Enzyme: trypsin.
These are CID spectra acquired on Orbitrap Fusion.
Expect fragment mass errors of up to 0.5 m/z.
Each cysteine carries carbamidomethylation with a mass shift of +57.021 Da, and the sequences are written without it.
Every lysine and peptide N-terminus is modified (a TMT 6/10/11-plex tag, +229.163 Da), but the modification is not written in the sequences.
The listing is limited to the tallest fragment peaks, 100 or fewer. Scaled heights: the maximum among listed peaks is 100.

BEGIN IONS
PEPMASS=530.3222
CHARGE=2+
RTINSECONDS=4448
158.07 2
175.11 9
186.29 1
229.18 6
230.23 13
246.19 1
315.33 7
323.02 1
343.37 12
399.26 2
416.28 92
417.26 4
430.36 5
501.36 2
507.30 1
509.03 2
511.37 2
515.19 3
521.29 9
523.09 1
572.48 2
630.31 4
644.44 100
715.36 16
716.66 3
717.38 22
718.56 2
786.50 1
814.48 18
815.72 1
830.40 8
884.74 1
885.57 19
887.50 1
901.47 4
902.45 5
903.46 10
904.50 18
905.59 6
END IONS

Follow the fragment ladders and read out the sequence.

Precursor m/z = 530.3222, charge = 2+, neutral mass = 1058.630 Da.

y series (read from the C-terminus; start 19.018, water plus a proton):
y1 175.11: +156.09 = R
y2 246.19: +71.08 = A
y4 416.28: +170.09 = possibly A + V, or G + L/I (order not shown)
y6 630.31: +214.03 = possibly D + V, or L/I + T (order not shown)
y7 717.38: +87.07 = S
How far from the last y ion to MH+? 342.26 = L/I with the terminal +229.16

Beginning at a proton (1.007), read the b ions from the N-terminus:
b1 343.37: +342.36 = L/I with the terminal +229.16
b2 430.36: +86.99 = S
b4 644.44: +214.08 = possibly D + V, or L/I + T (order not shown)
b5 715.36: +70.92 = A
b6 814.48: +99.12 = V
b7 885.57: +71.09 = A
End of the b ladder to MH+ - H2O: 156.06 = R

Putting the steps together: LS[214.08]AVAR. This is not a full sequence. I and L are not distinguished.

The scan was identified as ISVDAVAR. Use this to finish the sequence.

214.08 Da is VD, whose residues add up to 214.095.
Whole peptide: calculated 1058.629 Da, measured 1058.630.

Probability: 99%
Peak labels:
- 175.11: y1
- 229.18: y2-17
- 246.19: y2
- 315.33: a1
- 343.37: b1
- 416.28: y4
- 417.26: y4 isotope
- 430.36: b2
- 501.36: a3
- 511.37: b3-18
- 521.29: precursor-18(2+)
- 630.31: y6
- 644.44: b4
- 715.36: b5
- 717.38: y7
- 718.56: y7 isotope
- 814.48: b6
- 885.57: b7